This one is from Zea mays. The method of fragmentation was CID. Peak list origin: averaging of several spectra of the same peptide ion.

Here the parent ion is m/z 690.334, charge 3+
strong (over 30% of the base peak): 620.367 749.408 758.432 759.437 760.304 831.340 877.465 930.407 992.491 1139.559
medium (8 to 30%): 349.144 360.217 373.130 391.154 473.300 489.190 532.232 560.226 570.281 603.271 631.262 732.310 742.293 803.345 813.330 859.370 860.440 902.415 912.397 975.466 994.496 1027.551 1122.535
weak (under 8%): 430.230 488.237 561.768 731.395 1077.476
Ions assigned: {"y3": 360.217, "y4": 473.300, "y5": 620.367, "y6": 749.408, "y7": 877.465, "y8": 992.491, "y9": 1139.559, "y9++": 570.281, "b5": 560.226, "b6": 631.262, "b7": 760.304, "b8": 831.340, "b9": 930.407, "b10": 1077.476, "y6-H2O": 731.395, "y7-NH3": 860.440, "y7-H2O++": 430.230, "y8-NH3": 975.466, "y8-NH3++": 488.237, "y9-NH3": 1122.535, "y9-NH3++": 561.768, "b7-H2O": 742.293, "b8-H2O": 813.330, "b9-H2O": 912.397, "a5": 532.232, "a6": 603.271, "a7": 732.310, "a8": 803.345, "a9": 902.415, "DQE internal": 373.130, "FDQ internal": 391.154, "PDFE internal": 489.190}
Candidates:
#1 APDFEAEAVFDQEFINVK [99%]
Calculated mass: 2067.9789 Da | Explained intensity: 84% | Order taken from the database: A1-E5, N16-K18